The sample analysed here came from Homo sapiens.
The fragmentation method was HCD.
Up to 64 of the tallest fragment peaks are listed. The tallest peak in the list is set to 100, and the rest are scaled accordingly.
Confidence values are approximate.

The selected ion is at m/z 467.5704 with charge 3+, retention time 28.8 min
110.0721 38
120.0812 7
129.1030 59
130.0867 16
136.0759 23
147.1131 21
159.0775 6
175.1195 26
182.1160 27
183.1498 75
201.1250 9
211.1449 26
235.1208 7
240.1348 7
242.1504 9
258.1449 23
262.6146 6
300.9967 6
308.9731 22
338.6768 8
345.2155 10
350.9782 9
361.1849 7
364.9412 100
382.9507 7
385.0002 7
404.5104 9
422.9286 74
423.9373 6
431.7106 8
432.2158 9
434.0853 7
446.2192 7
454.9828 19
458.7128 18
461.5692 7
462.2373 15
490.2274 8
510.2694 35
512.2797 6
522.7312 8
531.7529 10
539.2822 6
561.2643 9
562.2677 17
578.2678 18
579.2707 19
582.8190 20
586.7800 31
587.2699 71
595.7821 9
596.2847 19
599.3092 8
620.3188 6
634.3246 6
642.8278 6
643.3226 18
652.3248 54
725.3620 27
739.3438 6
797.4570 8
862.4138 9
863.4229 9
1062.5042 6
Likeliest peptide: PLQAEHSQPHEK
Estimated probability: 0.99
Molecular formula: C60H93N19O20
Theoretical neutral mass: 1399.6844 Da
Cleavages seen: 7 of 11
Protein's organism: Homo sapiens
Observed mass: 1399.689 Da
Order not shown by the fragments: A4-E5, S7-Q8, P9-E11
Labelled peaks:
m/z 110.07: imm. H
m/z 129.10: y1-H2O
m/z 130.09: y1-NH3
m/z 147.11: y1
m/z 183.15: a2
m/z 211.14: b2
m/z 235.12: internal PH
m/z 242.15: internal LQ
m/z 258.14: y2-H2O
m/z 338.68: b6^2+
m/z 431.71: y7^2+
m/z 446.22: b8^2+
m/z 461.57: precursor-H2O^3+
m/z 510.27: y4
m/z 531.75: y9^2+
m/z 539.28: b5
m/z 586.78: y10-H2O^2+
m/z 587.27: y10-NH3^2+
m/z 595.78: y10^2+
m/z 620.32: y5-H2O
m/z 643.32: y11-H2O^2+
m/z 652.32: y11^2+
m/z 725.36: y6
m/z 862.41: y7
m/z 863.42: y7 isotope
m/z 1062.50: y9